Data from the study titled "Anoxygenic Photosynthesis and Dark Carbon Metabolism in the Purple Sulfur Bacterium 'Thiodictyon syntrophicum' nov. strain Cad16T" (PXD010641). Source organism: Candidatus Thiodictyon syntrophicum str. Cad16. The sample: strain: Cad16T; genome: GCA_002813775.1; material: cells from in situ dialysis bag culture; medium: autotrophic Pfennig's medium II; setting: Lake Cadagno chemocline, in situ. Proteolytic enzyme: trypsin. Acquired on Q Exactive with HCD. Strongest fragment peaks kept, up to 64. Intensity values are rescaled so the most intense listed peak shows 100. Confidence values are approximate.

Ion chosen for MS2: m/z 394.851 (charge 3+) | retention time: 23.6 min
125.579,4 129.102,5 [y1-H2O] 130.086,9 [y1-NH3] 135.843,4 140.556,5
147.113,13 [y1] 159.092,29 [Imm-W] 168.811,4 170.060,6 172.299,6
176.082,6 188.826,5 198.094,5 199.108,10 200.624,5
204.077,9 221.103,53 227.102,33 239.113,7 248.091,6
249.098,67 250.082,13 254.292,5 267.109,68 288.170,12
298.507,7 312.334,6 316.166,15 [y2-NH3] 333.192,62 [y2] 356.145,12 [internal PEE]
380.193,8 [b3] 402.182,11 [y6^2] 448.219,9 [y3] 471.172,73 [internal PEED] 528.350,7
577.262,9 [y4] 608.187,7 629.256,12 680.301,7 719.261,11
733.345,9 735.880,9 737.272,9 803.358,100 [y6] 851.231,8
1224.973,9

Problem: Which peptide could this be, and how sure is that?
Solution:
1) IEHPEEDWK (0.99)

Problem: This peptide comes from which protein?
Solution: Light-harvesting protein (THSYN_31030, A0A2K8UJL2), residues 15 to 23; number of other genes with the same peptide: 1.

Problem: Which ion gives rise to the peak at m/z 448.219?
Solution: Ion: y3. m/z: 448.219. Corresponds to the last 3 residues (DWK), charge 1+.